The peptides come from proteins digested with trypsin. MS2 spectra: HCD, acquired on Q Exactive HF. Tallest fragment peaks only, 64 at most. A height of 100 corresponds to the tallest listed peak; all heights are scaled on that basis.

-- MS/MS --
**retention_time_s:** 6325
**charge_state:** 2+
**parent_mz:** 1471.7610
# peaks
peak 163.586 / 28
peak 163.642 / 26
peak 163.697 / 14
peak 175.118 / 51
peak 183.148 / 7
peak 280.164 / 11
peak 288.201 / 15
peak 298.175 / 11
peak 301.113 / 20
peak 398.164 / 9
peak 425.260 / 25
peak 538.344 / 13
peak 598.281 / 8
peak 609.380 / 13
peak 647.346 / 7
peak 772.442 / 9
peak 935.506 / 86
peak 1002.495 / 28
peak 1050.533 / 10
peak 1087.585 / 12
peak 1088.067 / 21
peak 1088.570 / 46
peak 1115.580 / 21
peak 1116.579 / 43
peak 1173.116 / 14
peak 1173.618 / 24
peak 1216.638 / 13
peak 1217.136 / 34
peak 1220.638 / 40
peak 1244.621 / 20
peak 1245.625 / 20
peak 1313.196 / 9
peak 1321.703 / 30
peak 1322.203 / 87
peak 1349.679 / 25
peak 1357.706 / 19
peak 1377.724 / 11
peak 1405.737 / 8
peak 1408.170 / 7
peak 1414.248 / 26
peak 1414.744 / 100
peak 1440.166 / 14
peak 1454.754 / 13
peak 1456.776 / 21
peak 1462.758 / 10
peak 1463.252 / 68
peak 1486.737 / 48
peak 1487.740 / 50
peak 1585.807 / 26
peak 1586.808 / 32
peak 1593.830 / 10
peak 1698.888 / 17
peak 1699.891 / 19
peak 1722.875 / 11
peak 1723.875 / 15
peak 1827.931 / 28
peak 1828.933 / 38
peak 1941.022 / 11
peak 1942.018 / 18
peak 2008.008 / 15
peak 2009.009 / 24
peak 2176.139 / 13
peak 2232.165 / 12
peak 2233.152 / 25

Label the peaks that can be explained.
y1 at 175.118, y2 at 288.201, y3 at 425.260, y4 at 538.344, y5 at 609.380, y6 at 772.442, y7 at 935.506, y8 at 1050.533, y10 at 1220.638, y11 at 1349.679, y12 at 1486.737, y13 at 1585.807, y14 at 1698.888, y15 at 1827.931, y16 at 1941.022, y18 2+ at 1088.067, y19 at 2232.165, y19 2+ at 1116.579, y20 2+ at 1173.116, y21 2+ at 1216.638, y23 2+ at 1321.703, y25 2+ at 1414.248, b3 at 301.113, b4 at 398.164, b6 at 598.281, b10 at 1002.495, b11 at 1115.580, b12 at 1244.621, b13 at 1357.706, b14 at 1456.776, b15 at 1593.830, b16 at 1722.875, b19 at 2008.008, y23-NH3 2+ at 1313.196, y25-NH3 2+ at 1405.737, a11 at 1087.585, precursor-H2O 2+ at 1462.758, precursor-NH3 2+ at 1463.252, int. PLS-H2O at 280.164, int. PLS at 298.175, y18 2+ iso1 at 1088.570, y20 2+ iso1 at 1173.618, y21 2+ iso1 at 1217.136, b12 iso1 at 1245.625, y23 2+ iso1 at 1322.203, y12 iso1 at 1487.740, y13 iso1 at 1586.808, y14 iso1 at 1699.891, b16 iso1 at 1723.875, y15 iso1 at 1828.933, y16 iso1 at 1942.018, b19 iso1 at 2009.009, y19 iso1 at 2233.152

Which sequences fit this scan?
  DGQPLSLGPHIEIVHEGLDYYALHIR, very strong, 99%

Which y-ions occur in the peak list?
y1, y2, y3, y4, y5, y6, y7, y8, y10, y11, y12, y13, y14, y15, y16, y18, y19, y20, y21, y23 and y25.

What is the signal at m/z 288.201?
The peak at m/z 288.201 is the ion y2, which here means the last 2 residues (IR), charge 1+.